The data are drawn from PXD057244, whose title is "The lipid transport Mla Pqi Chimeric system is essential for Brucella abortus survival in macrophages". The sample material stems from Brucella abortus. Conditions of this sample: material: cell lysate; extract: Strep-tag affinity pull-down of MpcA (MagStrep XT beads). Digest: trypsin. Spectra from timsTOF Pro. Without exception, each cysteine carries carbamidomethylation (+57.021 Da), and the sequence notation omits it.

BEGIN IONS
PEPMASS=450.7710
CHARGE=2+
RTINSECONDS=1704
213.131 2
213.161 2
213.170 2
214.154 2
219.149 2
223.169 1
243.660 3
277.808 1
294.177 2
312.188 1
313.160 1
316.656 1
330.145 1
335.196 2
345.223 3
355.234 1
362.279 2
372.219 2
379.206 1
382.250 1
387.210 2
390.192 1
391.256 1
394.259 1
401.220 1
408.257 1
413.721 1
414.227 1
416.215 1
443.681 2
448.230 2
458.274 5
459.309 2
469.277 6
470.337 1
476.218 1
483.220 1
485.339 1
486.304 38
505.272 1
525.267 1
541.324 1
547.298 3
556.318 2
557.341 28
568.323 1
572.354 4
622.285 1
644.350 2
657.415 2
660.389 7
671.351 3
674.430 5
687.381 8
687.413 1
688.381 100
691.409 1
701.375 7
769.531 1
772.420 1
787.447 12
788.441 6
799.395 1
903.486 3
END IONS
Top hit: IVMAPLTR
Certainty: 0.99
PTMs: none
Elemental formula: C40H73N11O10S
Theoretical neutral mass: 899.5263 Da
Precursor mass error: +1.3 ppm
Bond coverage: 4 of 7
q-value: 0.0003
Protein match: Oxidoreductase, FMN-binding (BruAb2_0331, Q579C2)
Position in protein: 19-26
Neutral mass: 899.527 Da
Stretches of unproven order: P5-R8
Identified fragments: y6+ 688.381; y4+ 486.304; y5+ 557.341; y7+ 787.447; y4-NH3+ 469.277; y6-NH3+ 671.351; y4++ 243.660; y3-NH3+ 372.219; b2+ 213.161